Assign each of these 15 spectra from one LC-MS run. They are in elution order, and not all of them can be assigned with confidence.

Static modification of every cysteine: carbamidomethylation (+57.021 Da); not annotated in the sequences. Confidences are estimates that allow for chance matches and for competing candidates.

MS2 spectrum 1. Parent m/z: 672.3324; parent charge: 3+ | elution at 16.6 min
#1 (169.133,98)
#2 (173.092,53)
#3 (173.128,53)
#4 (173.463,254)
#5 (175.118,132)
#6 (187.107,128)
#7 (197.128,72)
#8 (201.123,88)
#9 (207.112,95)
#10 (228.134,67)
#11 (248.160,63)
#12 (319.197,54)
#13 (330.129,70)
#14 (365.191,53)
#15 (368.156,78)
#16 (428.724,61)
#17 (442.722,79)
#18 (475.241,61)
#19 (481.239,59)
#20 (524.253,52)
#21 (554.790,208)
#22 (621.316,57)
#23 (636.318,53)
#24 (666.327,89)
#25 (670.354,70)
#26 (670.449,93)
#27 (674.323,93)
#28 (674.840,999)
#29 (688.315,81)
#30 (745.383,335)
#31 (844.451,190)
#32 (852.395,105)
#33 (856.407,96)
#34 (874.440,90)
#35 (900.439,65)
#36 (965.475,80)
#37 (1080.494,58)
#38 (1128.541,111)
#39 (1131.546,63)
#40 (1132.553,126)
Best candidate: INHADHPVYITDTTDATK as its M+3 isotope
Match confidence: 99%
Marked peaks:
b2: 228.134
y2: 248.160
y3: 319.197
b3: 365.191
b8++: 442.722
b9++: 524.253
y6: 636.318
b6: 688.315
y8: 852.395
y9: 965.475
y10: 1128.541

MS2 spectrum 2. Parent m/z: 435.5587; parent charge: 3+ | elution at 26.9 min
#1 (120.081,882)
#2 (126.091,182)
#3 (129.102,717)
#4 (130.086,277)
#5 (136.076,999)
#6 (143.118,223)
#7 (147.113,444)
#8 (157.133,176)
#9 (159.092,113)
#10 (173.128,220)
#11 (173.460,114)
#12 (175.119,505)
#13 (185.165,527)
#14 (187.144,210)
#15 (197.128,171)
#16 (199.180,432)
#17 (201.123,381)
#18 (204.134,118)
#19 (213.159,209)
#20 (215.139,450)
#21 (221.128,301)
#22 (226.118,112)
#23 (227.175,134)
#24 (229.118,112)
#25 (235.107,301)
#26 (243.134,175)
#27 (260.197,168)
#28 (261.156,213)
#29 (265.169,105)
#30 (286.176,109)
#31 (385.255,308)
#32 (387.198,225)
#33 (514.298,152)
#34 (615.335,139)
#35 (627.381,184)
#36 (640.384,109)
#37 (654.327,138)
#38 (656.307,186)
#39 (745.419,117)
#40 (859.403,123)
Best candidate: LTDLSTFHPDR as its M+3 isotope
Match confidence: 30%
Marked peaks:
imm(F): 120.081
y1: 175.119
a2: 187.144
b2-H2O: 197.128
b2: 215.139
y3: 387.198
y7: 859.403

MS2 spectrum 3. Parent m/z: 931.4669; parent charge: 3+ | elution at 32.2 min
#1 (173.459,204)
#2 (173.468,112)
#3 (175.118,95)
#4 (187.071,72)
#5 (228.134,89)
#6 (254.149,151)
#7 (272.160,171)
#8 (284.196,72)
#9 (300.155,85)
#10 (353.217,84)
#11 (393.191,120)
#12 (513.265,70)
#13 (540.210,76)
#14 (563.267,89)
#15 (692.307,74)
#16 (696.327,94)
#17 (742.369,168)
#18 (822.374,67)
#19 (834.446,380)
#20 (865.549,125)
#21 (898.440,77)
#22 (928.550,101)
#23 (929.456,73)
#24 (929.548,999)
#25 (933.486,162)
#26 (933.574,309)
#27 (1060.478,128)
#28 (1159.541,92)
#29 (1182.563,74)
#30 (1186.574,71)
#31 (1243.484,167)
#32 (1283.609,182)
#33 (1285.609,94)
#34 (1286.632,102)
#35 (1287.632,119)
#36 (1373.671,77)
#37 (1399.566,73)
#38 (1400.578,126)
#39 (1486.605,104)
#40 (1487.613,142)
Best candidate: QVLEKM[Oxidation]ADEASDLSN[Deamidated]VVTKPKMEGR
Match confidence: 15%
Next best: QVLEKMADEASDLSNVVTKPKM[Oxidation]EGR as its M+1 isotope (confidence 10%); DDELSRQAPIGGDFPAVQKQNDVHR (confidence 5%)
Marked peaks for the leading candidate:
y1: 175.118
b2: 228.134
b9: 1060.478

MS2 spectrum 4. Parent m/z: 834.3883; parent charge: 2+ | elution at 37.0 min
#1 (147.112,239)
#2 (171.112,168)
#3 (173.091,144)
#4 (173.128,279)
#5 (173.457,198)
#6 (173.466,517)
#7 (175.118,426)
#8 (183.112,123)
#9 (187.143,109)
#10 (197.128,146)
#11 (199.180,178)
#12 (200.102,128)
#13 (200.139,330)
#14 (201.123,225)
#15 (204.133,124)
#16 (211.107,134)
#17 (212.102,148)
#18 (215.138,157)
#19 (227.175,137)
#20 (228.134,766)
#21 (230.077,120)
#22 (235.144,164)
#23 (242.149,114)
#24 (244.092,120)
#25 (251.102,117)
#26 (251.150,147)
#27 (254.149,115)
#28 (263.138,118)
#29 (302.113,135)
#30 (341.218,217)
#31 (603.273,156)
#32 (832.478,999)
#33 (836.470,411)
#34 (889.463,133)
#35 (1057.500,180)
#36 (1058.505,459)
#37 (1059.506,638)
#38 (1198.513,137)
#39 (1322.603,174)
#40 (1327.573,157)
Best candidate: NLLEYDQVM[Oxidation]NEQR
Match confidence: 65%
Marked peaks:
y1: 175.118
a2: 200.139
b2-NH3: 211.107
b2: 228.134
b3: 341.218
y9: 1198.513

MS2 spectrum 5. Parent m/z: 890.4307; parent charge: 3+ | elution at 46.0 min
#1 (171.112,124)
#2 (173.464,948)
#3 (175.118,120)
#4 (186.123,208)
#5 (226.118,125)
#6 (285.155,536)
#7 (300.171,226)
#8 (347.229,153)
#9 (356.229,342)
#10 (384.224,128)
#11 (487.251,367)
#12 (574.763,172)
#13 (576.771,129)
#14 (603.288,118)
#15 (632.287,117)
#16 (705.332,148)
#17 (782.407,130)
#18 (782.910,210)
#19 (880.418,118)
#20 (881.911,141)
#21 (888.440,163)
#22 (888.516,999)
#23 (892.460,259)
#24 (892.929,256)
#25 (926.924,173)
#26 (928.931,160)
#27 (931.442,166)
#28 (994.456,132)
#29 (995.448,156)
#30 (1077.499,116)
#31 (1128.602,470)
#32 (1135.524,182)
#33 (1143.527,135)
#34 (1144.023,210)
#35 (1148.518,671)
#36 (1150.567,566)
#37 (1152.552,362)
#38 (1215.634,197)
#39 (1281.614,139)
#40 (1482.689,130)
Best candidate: IGNVEAVMPHNDQLPGETYNPQDK as its M+3 isotope
Match confidence: 90%
Marked peaks:
b2: 171.112
b3: 285.155
a4: 356.229
b4: 384.224
y4: 487.251
y10++: 574.763
PHNDQL internal: 705.332
y16++: 926.924
y19++: 1077.499
y10: 1148.518

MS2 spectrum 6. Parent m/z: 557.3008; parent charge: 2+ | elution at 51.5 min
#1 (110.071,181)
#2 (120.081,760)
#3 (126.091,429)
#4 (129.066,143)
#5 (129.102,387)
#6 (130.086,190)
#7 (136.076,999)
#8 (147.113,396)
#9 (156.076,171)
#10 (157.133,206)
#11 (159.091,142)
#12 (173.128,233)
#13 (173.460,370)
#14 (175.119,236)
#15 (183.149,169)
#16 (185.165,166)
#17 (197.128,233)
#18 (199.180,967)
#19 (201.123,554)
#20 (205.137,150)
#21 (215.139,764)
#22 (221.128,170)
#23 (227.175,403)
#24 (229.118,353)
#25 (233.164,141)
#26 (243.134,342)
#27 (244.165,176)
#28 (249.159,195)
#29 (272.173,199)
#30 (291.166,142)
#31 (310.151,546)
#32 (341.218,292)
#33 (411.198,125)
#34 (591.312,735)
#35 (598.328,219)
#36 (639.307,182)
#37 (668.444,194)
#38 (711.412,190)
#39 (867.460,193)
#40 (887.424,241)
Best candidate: LITFLDTPGH
Match confidence: 99%
Marked peaks:
imm(H): 110.071
imm(F): 120.081
y1: 156.076
a2: 199.180
b2: 227.175
y3: 310.151
y4: 411.198
y6: 639.307
y8: 887.424

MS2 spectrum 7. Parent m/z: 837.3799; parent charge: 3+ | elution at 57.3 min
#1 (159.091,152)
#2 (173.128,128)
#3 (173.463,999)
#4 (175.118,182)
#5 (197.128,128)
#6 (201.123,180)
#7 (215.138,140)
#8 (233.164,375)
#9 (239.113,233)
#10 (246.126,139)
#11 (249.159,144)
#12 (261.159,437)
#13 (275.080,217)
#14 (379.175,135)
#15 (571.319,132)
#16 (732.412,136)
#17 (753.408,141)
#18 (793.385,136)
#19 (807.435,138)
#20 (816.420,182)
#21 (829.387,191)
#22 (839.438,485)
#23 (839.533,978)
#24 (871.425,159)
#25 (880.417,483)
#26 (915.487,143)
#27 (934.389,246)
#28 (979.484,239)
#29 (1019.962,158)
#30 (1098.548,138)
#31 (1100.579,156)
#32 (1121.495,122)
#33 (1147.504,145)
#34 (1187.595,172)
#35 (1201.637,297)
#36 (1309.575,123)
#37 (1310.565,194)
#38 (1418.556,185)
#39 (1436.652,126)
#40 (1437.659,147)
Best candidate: ASATESYGYNEDEIVSSDIVGM[Oxidation]R as its M+1 isotope
Match confidence: 60%
Marked peaks:
y1: 175.118
y3: 379.175
y7: 793.385
y8-CH4SO: 816.420
y8: 880.417
y9-CH4SO: 915.487
y9: 979.484

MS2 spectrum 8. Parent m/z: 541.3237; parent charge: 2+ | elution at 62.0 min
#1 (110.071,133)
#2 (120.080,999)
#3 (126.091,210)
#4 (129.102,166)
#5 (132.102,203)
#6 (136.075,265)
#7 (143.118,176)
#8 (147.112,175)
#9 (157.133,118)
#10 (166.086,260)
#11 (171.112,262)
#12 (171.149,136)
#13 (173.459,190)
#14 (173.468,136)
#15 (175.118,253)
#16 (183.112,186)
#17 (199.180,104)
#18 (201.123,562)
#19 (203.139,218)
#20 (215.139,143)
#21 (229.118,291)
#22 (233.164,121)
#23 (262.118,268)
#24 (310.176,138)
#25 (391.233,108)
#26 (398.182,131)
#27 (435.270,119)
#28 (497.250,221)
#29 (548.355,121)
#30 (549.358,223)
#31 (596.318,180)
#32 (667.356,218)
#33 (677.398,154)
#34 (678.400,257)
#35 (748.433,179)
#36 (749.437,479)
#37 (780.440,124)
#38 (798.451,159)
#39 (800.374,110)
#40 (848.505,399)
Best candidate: LGLPYHVVAL
Match confidence: 80%
Marked peaks:
imm(H): 110.071
y1: 132.102
imm(Y): 136.075
a2: 143.118
b2: 171.112
y2: 203.139
b7: 780.440
y7: 798.451

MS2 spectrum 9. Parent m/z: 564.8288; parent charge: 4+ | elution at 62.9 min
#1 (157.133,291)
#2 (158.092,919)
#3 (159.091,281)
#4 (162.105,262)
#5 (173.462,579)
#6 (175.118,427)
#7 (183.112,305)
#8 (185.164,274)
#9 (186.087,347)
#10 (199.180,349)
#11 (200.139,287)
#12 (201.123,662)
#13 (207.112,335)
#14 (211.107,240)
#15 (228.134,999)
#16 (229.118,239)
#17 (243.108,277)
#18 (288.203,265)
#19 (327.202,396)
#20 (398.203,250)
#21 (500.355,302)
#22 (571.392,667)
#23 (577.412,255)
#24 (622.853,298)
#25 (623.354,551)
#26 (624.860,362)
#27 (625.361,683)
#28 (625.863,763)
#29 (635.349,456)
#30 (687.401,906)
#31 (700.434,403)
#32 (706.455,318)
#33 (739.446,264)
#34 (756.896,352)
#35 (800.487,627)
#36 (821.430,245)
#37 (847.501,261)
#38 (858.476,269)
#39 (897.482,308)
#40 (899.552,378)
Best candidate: DADLKQLVKPGDKFEALVLR as its M+1 isotope
Match confidence: 90%
Marked peaks:
y1-NH3: 158.092
y1: 175.118
y2: 288.203
KPGD internal: 398.203
y4: 500.355
y5: 571.392
y11++: 622.853
y11++ 13C: 623.354
y6: 700.434
y7: 847.501

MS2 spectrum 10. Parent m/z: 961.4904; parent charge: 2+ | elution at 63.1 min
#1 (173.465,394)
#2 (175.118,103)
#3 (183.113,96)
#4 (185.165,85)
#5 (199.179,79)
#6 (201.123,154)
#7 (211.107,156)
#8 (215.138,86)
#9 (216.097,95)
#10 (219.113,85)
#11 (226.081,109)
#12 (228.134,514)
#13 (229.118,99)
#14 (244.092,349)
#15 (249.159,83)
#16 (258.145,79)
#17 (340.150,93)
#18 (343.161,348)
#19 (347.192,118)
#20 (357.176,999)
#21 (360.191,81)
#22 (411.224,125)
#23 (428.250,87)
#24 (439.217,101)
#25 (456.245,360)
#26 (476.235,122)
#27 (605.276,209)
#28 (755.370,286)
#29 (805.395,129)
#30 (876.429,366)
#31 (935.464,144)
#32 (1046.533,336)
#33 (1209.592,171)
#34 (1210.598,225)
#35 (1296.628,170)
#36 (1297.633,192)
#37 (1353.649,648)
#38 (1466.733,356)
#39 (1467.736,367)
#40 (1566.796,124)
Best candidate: INAVLN[Deamidated]SYGIASLEEAEK
Match confidence: 85%
Marked peaks:
b2-NH3: 211.107
b2: 228.134
y2-H2O: 258.145
y3: 347.192
y4: 476.235
y5: 605.276
y7: 805.395
b10: 1046.533
y11: 1209.592
y11 13C: 1210.598
y12: 1296.628
y12 13C: 1297.633

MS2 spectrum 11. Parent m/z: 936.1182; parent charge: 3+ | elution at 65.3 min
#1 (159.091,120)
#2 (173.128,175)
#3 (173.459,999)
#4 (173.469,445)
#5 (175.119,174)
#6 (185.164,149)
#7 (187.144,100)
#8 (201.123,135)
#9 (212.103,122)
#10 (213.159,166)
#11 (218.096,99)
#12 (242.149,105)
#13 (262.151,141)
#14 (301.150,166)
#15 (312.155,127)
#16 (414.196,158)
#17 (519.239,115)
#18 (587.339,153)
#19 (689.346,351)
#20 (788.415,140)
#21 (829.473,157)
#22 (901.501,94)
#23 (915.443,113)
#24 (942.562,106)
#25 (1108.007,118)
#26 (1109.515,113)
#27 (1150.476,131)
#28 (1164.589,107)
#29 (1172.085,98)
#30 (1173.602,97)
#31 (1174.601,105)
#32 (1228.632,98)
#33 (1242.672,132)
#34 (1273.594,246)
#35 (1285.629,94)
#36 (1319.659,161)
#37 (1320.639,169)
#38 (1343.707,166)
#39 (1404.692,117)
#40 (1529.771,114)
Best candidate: TVTDGEAAGIVNGNWM[Oxidation]NGTLVGIEDQK as its M+1 isotope
Match confidence: 90%
Marked peaks:
imm(W): 159.091
a2: 173.128
b2: 201.123
AGI internal: 242.149
y4: 519.239
y6: 689.346
y7: 788.415
y8: 901.501
b10: 915.443
y11: 1173.602
y11 13C: 1174.601
y12: 1320.639

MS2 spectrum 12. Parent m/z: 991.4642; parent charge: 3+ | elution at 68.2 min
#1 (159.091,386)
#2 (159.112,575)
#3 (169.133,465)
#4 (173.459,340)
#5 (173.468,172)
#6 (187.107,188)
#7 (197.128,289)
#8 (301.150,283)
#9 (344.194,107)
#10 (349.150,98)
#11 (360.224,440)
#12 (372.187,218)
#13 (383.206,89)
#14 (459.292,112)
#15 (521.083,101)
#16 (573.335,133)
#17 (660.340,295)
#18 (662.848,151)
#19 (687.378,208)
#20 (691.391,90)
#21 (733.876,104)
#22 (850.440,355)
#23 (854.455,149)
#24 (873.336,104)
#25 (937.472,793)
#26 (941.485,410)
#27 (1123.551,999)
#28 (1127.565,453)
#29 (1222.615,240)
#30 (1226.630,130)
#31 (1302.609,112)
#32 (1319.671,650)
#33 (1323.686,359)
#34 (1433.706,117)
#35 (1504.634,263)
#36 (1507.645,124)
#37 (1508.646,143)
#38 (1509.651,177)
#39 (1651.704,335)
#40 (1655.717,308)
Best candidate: SVNAYMLGEHGDTEFPVWSYNNVGGVK as its M+2 isotope
Match confidence: 99%
Marked peaks:
imm(W): 159.091
a2: 159.112
PV-CO internal: 169.133
b2: 187.107
PV internal: 197.128
b3: 301.150
y7++: 344.194
NAY internal: 349.150
y4: 360.224
b4: 372.187
PVW internal: 383.206
y5: 459.292
y6: 573.335
y12++: 660.340
y7: 687.378
y13++: 733.876
y8: 850.440
y9: 937.472
y10: 1123.551
y11: 1222.615
y12: 1319.671
b14: 1504.634
b15: 1651.704

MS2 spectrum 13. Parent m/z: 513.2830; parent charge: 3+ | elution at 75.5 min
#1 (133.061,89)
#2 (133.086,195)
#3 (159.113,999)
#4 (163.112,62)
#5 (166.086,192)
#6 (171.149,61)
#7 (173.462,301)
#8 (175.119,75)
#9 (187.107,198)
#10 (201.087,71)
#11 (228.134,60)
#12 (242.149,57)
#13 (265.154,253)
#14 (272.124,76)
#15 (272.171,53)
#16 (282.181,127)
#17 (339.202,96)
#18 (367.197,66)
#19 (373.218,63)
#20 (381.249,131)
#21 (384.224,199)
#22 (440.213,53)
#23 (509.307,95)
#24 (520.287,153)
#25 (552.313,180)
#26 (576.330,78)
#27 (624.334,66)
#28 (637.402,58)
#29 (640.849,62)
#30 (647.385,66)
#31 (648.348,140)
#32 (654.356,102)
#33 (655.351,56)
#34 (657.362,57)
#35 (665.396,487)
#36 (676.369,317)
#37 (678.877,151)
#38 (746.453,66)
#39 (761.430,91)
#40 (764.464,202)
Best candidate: SVAEALAILQFTPR with a sodium ion in place of a proton (+21.982 Da); the site is not settled
Match confidence: 90%
Marked peaks:
a2: 159.113
y1: 175.119
b2: 187.107
y2: 272.171
y3: 373.218
y4: 520.287
y11++: 640.849
y5: 648.348
y12++: 676.369
y6: 761.430

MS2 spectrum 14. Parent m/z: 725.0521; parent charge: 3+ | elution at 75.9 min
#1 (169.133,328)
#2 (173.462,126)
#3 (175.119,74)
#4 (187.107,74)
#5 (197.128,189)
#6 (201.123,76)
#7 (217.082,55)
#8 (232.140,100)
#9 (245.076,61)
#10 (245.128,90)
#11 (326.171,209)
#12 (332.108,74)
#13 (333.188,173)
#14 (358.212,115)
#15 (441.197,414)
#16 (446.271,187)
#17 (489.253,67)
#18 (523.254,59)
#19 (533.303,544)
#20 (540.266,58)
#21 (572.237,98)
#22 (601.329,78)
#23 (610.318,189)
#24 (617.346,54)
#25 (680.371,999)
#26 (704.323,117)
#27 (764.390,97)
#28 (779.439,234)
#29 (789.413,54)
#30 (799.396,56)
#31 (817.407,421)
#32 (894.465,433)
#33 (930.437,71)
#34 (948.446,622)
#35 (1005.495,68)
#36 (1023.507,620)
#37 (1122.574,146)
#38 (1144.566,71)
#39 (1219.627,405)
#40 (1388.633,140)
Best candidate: FIEPPVLNMKSVLEDSTPR as its M+1 isotope
Match confidence: 25%
Next best: VEREFSKEQILEFYINK as its M+1 isotope (confidence 20%)
More than one sequence is compatible with the scan.
Marked peaks for the leading candidate:
y1: 175.119
y6: 704.323
y7-H2O: 799.396
y7: 817.407

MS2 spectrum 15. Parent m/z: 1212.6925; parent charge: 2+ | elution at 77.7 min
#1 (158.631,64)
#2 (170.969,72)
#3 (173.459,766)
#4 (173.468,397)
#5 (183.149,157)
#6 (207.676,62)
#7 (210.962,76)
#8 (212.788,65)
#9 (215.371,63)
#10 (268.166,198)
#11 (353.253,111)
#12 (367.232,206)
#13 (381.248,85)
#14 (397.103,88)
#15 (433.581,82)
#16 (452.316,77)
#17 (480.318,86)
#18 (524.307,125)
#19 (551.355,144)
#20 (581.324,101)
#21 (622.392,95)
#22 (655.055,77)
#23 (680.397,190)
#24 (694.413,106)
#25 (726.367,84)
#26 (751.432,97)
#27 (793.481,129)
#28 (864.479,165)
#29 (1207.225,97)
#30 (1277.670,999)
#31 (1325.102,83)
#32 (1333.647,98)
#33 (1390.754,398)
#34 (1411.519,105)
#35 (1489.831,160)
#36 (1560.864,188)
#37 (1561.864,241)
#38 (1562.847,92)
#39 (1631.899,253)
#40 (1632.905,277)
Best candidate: IAEPIGVIAAVIPTTNPTSTAIFK
Match confidence: 90%
Marked peaks:
PIG internal: 268.166
PIGV internal: 367.232
AVIP internal: 381.248
PIGVI internal: 480.318
b5: 524.307
PIGVIA internal: 551.355
b6: 581.324
b7: 680.397
b8: 793.481
y8: 864.479
y12: 1277.670
y13: 1390.754
y14: 1489.831
y15: 1560.864
y15 13C: 1561.864
y16: 1631.899
y16 13C: 1632.905

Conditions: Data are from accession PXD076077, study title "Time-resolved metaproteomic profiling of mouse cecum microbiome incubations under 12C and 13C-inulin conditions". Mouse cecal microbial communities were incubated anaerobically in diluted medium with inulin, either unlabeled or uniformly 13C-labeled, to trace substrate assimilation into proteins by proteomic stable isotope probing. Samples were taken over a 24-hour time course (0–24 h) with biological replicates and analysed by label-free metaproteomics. The digestion used trypsin. Mass spectrometer Orbitrap Fusion, fragmentation HCD.